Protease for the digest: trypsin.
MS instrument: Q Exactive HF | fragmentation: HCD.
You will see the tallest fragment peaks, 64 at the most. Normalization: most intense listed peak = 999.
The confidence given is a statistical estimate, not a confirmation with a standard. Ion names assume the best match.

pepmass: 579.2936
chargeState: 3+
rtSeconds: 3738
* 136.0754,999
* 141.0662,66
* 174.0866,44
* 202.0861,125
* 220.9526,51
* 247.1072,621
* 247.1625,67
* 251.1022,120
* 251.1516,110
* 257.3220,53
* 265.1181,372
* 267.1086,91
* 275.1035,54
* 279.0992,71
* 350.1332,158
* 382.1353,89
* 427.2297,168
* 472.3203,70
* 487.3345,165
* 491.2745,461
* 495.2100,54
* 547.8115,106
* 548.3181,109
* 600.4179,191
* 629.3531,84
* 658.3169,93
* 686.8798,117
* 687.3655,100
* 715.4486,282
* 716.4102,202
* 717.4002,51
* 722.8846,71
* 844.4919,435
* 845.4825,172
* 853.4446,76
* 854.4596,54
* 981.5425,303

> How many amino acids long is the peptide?
Length: 14 residues.

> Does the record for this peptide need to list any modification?
None.

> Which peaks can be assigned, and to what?
136.0754 [Imm-Y]; 491.2745 [y8++]; 844.4919 [y7]; 265.1181 [a2]; 981.5425 [y8]; 715.4486 [y6]; 600.4179 [y5]; 487.3345 [y4]; 350.1332 [YAD internal]; 251.1022 [DY-CO internal]; 251.1516 [LH internal]; 548.3181 [y9++ 13C]; 547.8115 [y9++]; 267.1086 [HE internal]; 382.1353 [HED internal]; 629.3531 [y10++]; 279.0992 [DY internal]; 275.1035 [b2-H2O]

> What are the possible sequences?
EYADYLHEDLAIRK
ID confidence: near certain

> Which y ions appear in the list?
y4, y5, y6, y7, y8, y9 and y10.